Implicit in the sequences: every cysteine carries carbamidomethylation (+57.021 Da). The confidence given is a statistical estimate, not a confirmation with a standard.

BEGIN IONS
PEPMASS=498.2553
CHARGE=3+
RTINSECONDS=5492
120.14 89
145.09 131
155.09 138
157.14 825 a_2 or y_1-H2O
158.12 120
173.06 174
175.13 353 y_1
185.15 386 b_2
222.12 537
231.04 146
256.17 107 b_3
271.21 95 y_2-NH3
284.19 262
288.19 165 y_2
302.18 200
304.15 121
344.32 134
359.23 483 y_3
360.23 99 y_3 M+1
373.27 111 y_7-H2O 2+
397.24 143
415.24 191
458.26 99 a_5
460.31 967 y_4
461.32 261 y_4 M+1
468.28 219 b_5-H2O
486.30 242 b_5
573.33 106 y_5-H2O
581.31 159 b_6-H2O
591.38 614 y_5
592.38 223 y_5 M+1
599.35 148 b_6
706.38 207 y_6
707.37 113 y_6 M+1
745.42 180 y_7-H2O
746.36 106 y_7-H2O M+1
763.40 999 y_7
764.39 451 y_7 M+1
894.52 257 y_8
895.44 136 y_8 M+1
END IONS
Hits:
- AIATELMGDMTALR, 0.99
Modifications: none
Cleavages seen: 11 of 13
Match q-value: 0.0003
Order not fixed by the main ion series: A1-I2, T4-E5

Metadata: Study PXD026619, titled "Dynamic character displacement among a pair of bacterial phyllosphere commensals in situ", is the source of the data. The study covers Rhizobium sp. Leaf68 and Sphingomonas sp. Leaf257. Peptides were produced with trypsin as the protease. Acquisition: HCD on Orbitrap Fusion. Low-resolution MS/MS; allow 0.5 m/z on fragment masses.